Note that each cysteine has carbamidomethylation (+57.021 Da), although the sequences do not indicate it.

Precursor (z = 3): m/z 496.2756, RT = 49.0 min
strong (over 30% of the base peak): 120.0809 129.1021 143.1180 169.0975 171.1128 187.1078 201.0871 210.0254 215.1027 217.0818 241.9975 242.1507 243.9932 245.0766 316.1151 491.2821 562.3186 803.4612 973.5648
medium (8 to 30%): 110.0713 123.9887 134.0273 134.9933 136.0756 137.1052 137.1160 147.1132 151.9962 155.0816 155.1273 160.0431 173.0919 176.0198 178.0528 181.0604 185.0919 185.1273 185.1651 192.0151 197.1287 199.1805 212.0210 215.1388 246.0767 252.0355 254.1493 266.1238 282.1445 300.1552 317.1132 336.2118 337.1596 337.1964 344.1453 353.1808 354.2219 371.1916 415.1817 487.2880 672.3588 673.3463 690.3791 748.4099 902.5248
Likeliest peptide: VDEAVAVLQAHQAK(+8) (0.99)
PTMs: a heavy SILAC label on K14; Theoretical neutral mass: 1485.8031 Da; Mass error: +1.3 ppm; Share of listed intensity explained: 36%; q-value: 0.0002; Precursor neutral mass: 1485.805 Da; Order not fixed by the main ion series: V1-D2, Q12-A13
Interpreted peaks: 155.1273 -> y(1), 354.2219 -> y(3), 491.2821 -> y(4), 562.3186 -> y(5), 690.3791 -> y(6), 803.4612 -> y(7), 902.5248 -> y(8), 973.5648 -> y(9), 487.2880 -> y(9) 2+, 215.1027 -> b(2), 344.1453 -> b(3), 415.1817 -> b(4), 137.1160 -> y(1)-H2O, 336.2118 -> y(3)-H2O, 337.1964 -> y(3)-NH3, 673.3463 -> y(6)-NH3, 187.1078 -> a(2), 242.1507 -> int AVA, 282.1445 -> int EAV-H2O, 300.1552 -> int EAV, 316.1151 -> int DEA, 337.1596 -> int QAH, 371.1916 -> int EAVA, 110.0713 -> imm. H

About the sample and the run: The origin of the sample is Homo sapiens. The study identifies proteins bound to the translation initiation factor eIF4A1 in HEK293 cells. Lysates from unlabelled naive cells and heavy-labelled cells expressing SBP-tagged eIF4A1 were subjected to streptavidin pulldown and pooled for a single SILAC LC-MS/MS analysis. Experimental condition: strain: HEK293; material: cells; extract: streptavidin pulldown; silac mix: light naive cells vs heavy SBP-tagged eIF4A1-expressing cells. The peptides result from digestion with trypsin. Instrument used: Q Exactive.